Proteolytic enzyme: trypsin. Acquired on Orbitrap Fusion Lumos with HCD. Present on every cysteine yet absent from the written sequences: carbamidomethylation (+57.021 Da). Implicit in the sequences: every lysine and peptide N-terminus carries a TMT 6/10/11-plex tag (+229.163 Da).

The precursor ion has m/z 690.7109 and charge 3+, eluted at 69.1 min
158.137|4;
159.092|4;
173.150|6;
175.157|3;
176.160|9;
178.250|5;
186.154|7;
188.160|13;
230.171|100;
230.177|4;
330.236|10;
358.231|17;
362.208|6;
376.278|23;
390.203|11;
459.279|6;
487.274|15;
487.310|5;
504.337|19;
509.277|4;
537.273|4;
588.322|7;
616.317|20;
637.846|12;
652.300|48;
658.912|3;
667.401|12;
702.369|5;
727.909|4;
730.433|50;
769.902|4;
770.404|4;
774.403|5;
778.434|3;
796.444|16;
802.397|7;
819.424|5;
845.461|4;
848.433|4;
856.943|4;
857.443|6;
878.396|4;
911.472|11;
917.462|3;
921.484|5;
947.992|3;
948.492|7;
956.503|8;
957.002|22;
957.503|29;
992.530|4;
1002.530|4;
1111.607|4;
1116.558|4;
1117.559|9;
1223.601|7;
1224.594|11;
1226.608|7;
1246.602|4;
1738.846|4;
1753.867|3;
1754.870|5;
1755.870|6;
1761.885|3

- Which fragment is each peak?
  376.28: y1 +K; 504.34: y2 +Q; 667.40: y3 +Y; 796.44: y4 +E; 911.47: y5 +D; 727.91: y7^2+ +WK; 358.23: b1 +Q; 487.27: b2 +E; 616.32: b3 +E; 802.40: b4 +W; 637.85: b6^2+ +KD; 702.37: b7^2+ +E; 487.31: y2-NH3; 778.43: y4-H2O; 848.43: y9-NH3^2+; 330.24: a1; 459.28: a2; 588.32: a3; 774.40: a4; 159.09: Imm-W; 230.17: tag ion

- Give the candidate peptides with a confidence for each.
  QEEWKDEYQK
Confidence: almost certain